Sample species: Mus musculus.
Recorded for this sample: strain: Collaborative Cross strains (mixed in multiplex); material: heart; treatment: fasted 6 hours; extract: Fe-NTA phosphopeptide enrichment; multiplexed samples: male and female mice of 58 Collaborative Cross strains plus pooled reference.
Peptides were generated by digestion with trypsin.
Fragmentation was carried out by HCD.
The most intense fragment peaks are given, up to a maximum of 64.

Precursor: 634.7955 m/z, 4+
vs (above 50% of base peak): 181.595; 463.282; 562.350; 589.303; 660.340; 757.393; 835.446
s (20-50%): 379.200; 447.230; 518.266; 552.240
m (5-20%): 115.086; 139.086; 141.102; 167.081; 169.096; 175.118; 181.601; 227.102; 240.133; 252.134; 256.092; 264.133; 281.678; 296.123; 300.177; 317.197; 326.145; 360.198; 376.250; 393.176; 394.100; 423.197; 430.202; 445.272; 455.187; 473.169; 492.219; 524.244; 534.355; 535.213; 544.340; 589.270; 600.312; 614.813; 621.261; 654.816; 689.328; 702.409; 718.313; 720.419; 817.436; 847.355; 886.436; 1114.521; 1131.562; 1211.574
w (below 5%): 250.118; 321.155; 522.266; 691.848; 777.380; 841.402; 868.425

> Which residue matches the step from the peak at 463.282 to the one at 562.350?
Difference 99.068, in line with valine (V) (residue mass 99.068).

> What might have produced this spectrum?
(+304.21)-ASVASDPES(+79.97)PPGGNEPAAASGQR (prob. 99%)

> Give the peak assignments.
{"141.102": "int(PA-CO)", "169.096": "int(PA)", "175.118": "y(1)", "227.102": "int(PE)", "240.133": "int(PAA)", "252.134": "int(PPG)", "326.145": "int(PGGN)", "360.198": "y(3)", "376.250": "b(1)", "379.200": "y(8)(2+)", "394.100": "int(PES(+79.97))", "423.197": "int(PPGGN)", "430.202": "y(4)-NH3", "445.272": "b(2)-H2O", "447.230": "y(4)", "455.187": "int(PGGNE)", "463.282": "b(2)", "518.266": "y(5)", "534.355": "a(3)", "544.340": "b(3)-H2O", "552.240": "int(PPGGNE)", "562.350": "b(3)", "589.303": "y(6)", "654.816": "y(14)(2+)", "660.340": "y(7)", "689.328": "y(15)-H3PO4(2+)", "702.409": "b(5)-H2O", "720.419": "b(5)", "757.393": "y(8)", "817.436": "b(6)-H2O", "835.446": "b(6)", "868.425": "y(9)-H2O", "886.436": "y(9)", "1114.521": "y(12)", "1211.574": "y(13)"}

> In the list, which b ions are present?
b1, b2, b3, b5 and b6.

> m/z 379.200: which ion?
You are looking at y(8)(2+) at m/z 379.200, which corresponds to the last 8 residues (PAAASGQR), charge 2+.